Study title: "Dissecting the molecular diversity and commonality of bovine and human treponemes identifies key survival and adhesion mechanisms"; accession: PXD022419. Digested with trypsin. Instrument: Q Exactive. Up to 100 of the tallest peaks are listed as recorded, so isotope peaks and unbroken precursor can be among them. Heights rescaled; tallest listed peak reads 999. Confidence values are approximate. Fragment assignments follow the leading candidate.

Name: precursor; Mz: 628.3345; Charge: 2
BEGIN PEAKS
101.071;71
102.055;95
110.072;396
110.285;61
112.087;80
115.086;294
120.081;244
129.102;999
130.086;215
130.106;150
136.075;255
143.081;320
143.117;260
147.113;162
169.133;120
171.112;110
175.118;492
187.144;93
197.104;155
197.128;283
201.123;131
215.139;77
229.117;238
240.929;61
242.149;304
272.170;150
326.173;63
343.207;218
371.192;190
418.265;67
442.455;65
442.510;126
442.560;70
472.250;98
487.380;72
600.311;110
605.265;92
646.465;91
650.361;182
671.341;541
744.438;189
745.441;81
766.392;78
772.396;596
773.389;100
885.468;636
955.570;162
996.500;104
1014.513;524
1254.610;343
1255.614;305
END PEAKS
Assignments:
- 175.118: y(1) +R
- 272.170: y(2) +P
- 343.207: y(3) +A
- 472.250: y(4) +E
- 600.311: y(5) +Q
- 671.341: y(6) +A
- 772.396: y(7) +T
- 885.468: y(8) +L
- 1014.513: y(9) +E
- 143.081: b(2) +AA
- 242.149: b(3) +V
- 371.192: b(4) +E
- 996.500: y(9)-H2O
- 115.086: a(2)
- 143.117: int. AV-CO
- 171.112: int. AV
- 187.144: int. LT-CO
- 197.128: int. LT-H2O
- 201.123: int. VE-CO
- 215.139: int. LT
- 229.117: int. VE
- 101.071: Imm-Q
- 102.055: Imm-E
- 112.087: Imm-R-NH3
Putative peptide: AAVELTAQEAPR
Match confidence: almost certain
Could also be: none close
Chemical formula: C53H90N16O19 | Share of listed intensity explained: 55% | Bond coverage: 10 of 11 | Order not shown by the fragments: none